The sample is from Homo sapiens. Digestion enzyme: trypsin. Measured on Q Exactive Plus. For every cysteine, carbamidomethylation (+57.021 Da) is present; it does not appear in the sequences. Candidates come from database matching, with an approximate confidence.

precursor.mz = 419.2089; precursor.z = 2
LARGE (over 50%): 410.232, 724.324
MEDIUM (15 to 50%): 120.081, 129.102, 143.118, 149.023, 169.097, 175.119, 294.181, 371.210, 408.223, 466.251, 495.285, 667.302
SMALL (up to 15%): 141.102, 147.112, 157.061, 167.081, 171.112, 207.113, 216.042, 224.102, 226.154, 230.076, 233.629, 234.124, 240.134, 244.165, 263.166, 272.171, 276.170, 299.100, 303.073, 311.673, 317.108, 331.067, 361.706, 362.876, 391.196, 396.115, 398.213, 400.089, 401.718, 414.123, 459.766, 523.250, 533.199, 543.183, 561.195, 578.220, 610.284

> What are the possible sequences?
LGGSDNFK
Assignment confidence: confident

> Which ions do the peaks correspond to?
mz,ion
147.112,y1
294.181,y2
408.223,y3
523.250,y4
610.284,y5
667.302,y6
724.324,y7
171.112,b2
129.102,y1-18
276.170,y2-18
391.196,y3-17
143.118,a2
299.100,int SDN-18
317.108,int SDN
120.081,immonium F

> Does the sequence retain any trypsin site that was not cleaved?
Count: 0.